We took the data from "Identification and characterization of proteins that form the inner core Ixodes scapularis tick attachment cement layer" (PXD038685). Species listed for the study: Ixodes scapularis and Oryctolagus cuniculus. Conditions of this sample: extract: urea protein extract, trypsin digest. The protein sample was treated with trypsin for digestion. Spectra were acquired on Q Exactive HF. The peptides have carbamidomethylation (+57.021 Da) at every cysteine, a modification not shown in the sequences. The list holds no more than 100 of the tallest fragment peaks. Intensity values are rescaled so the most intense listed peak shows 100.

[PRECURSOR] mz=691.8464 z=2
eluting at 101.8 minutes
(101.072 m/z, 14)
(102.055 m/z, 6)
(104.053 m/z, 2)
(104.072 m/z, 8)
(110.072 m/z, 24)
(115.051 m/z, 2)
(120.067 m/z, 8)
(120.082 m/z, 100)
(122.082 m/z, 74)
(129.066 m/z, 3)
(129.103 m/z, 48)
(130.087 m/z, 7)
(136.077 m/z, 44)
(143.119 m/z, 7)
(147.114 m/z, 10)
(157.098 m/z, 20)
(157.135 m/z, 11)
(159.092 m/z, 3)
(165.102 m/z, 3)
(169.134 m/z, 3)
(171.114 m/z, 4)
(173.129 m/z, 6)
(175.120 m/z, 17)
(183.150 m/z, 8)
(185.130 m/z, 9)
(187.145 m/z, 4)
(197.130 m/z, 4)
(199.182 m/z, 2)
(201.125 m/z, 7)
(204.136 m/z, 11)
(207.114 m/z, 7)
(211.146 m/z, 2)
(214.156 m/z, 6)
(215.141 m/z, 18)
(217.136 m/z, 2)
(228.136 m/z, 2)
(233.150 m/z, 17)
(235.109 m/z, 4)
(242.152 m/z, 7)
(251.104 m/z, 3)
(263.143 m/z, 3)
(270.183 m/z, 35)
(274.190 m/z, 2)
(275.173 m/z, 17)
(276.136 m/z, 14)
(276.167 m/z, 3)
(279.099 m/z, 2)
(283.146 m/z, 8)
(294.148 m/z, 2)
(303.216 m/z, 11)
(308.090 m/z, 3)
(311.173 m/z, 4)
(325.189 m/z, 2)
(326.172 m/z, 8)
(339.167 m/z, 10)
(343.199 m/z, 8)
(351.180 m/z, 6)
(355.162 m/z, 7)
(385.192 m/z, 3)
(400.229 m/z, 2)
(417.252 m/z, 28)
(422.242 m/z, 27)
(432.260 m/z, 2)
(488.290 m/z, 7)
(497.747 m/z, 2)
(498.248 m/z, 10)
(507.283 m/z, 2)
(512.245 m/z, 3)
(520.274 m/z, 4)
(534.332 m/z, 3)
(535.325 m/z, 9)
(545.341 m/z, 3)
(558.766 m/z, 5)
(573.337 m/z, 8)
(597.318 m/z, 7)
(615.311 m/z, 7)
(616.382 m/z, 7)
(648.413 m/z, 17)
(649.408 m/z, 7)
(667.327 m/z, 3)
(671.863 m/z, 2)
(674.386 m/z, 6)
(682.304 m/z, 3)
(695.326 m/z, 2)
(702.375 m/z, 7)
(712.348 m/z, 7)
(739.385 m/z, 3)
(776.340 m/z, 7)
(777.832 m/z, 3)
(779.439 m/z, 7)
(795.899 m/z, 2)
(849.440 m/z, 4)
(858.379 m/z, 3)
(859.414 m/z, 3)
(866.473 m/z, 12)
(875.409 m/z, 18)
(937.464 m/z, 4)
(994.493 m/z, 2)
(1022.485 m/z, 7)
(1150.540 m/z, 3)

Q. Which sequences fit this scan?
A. VNHFVDYFQLT, 99%

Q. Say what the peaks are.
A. 120.067 y1, 233.150 y2, 351.180 b3, 498.248 b4, 597.318 b5, 712.348 b6, 875.409 b7, 1022.485 b8, 1150.540 b9, 102.055 y1-H2O, 215.141 y2-H2O, 343.199 y3-H2O, 695.326 b6-NH3, 858.379 b7-NH3, 101.072 immonium Q, 110.072 immonium H, 120.082 immonium F, 136.077 immonium Y

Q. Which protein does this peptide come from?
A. Hemelipoglycoprotein, putative (IscW_ISCW021709, B7Q406, Ixodes scapularis), residues 303 to 313.